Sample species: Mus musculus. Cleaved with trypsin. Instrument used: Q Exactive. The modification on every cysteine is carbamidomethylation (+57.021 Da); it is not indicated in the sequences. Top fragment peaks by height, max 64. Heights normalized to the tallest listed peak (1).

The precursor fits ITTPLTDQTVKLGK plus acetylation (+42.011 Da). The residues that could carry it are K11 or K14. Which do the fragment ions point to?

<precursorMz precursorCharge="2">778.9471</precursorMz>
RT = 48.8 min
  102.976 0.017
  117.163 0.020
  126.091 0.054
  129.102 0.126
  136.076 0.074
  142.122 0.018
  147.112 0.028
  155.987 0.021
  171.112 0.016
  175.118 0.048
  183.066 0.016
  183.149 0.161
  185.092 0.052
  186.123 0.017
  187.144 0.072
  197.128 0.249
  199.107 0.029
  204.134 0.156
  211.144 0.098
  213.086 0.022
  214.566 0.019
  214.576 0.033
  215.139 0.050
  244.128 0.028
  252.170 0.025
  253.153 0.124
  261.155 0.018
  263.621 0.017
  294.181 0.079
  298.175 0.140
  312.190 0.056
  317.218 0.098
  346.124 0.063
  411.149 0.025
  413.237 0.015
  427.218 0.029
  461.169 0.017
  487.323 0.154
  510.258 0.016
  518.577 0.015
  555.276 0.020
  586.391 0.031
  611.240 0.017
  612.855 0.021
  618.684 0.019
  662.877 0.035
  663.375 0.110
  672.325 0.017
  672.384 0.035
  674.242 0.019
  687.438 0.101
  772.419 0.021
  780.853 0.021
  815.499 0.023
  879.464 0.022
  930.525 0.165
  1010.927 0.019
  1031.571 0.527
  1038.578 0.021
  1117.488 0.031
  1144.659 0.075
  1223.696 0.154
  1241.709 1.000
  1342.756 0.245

A fit to y1 at 147.112, y2 at 204.134 and y3 at 317.218 is obtained with K11 and not with K14. The modification sits at K11, so the peptide is ITTPLTDQTVK(ac)LGK.

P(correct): 0.99
Assignments: 126.091 imm. K(ac)-NH3; 129.102 y1-H2O; 147.112 y1; 171.112 internal LG; 183.149 internal PL-CO; 186.123 y2-H2O; 187.144 a2; 197.128 b2-H2O; 199.107 internal TP; 204.134 y2; 211.144 internal PL; 215.139 b2; 294.181 internal TPL-H2O; 298.175 b3-H2O; 312.190 internal TPL; 317.218 y3; 413.237 b4; 427.218 internal PLTD; 487.323 y4; 555.276 internal PLTDQ; 586.391 y5; 662.877 y12-H2O++; 687.438 y6; 815.499 y7; 930.525 y8; 1031.571 y9; 1144.659 y10; 1223.696 y11-H2O; 1241.709 y11; 1342.756 y12